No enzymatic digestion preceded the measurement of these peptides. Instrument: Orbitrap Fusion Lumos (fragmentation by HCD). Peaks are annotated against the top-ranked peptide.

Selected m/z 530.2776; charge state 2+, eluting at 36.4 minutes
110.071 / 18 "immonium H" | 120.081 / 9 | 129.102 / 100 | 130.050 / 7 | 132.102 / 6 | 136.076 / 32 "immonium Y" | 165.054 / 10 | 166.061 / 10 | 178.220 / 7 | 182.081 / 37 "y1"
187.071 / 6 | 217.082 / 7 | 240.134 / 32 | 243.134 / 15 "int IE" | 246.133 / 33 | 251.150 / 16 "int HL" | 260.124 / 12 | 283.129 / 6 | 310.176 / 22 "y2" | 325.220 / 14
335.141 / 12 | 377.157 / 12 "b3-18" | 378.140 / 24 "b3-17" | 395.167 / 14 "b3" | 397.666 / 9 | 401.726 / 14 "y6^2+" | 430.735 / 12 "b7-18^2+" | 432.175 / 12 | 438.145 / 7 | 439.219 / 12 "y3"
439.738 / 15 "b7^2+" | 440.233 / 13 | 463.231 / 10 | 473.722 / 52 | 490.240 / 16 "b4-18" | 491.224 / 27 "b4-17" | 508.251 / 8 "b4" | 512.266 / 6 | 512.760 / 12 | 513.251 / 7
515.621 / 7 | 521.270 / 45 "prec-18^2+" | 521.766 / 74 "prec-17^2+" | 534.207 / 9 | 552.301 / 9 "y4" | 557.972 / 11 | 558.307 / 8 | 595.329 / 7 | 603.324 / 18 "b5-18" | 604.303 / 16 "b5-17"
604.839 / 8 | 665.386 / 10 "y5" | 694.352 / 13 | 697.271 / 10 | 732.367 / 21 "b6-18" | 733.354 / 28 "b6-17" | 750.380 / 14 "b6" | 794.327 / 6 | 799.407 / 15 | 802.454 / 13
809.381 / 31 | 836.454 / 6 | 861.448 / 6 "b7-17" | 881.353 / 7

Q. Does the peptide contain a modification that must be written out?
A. No, nothing to report.

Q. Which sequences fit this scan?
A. QEHLIEKY
Probability correct: 99%
Lower-ranked matches: n/a

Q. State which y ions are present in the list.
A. y1, y2, y3, y4, y5 and y6.

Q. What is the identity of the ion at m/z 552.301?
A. The peak at m/z 552.301 comes from y4, that is, the last 4 residues (IEKY), charge 1+.

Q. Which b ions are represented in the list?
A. b3, b4, b6 and b7.

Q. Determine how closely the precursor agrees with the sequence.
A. Calculated m/z 530.2771 implies an error of +0.9 ppm.